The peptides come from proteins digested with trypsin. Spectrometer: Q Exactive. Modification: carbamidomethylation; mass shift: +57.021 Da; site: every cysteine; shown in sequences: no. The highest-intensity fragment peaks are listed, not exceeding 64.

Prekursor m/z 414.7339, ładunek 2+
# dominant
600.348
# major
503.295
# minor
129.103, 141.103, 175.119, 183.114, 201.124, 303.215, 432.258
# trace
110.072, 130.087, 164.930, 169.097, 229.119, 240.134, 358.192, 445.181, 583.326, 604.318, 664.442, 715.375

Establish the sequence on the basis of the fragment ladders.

The precursor at m/z 414.7339, charge 2+, has a neutral mass of 827.453 Da.

y ions read from the C-terminal end; the starting point is water plus a proton (19.018):
y1 175.119: +156.101 = R
y2 303.215: +128.096 = K
y3 432.258: +129.043 = E
y4 503.295: +71.037 = A
y5 600.348: +97.053 = P
y6 715.375: +115.027 = D
Last y ion to whole peptide (MH+): 113.09 = L/I

Result: LDPAEKR, 827.450 Da (calculated). The masses do not tell L from I, so that choice is not read from the ladders.

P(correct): 99%
Assigned peaks:
int PA-CO 141.103
int PA 169.097
y1 175.119
a2 201.124
b2 229.119
y2 303.215
y6^2 358.192
y3 432.258
y4 503.295
y5-NH3 583.326
y5 600.348
y6 715.375